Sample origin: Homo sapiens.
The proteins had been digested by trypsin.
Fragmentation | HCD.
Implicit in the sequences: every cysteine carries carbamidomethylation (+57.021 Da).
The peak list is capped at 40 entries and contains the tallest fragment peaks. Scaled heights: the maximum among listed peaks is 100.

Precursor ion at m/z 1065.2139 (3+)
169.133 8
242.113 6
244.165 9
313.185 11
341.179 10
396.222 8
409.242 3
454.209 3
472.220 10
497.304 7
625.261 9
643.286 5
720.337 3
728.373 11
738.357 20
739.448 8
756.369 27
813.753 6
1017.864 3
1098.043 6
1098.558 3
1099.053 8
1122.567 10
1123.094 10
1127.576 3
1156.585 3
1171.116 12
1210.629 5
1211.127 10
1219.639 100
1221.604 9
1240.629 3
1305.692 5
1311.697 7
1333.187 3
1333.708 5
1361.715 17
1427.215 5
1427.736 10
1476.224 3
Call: SGPVMGGGLPPPPIKHNMDIGTWDNKGPVPK
Match confidence: 90%
PTMs: none
Monoisotopic mass: 3192.6212 Da
Precursor error: -0.4 ppm
Intensity explained: 74%
Residues whose order the peaks leave open: S1-P3, P12-D19, I20-D24, N25-K26, G27-V29, P30-K31
Peak labels:
- b3, 242.11
- y2, 244.17
- a4, 313.19
- b4, 341.18
- b5-18, 454.21
- b5, 472.22
- y5, 497.30
- b8, 643.29
- a9, 728.37
- b9-18, 738.36
- y7, 739.45
- b9, 756.37
- y20(2+), 1122.57
- y21(2+), 1171.12
- y22-18(2+), 1210.63
- y22-17(2+), 1211.13
- y22(2+), 1219.64
- y12, 1311.70
- y25(2+), 1333.19
- y26(2+), 1361.72
- y27(2+), 1427.22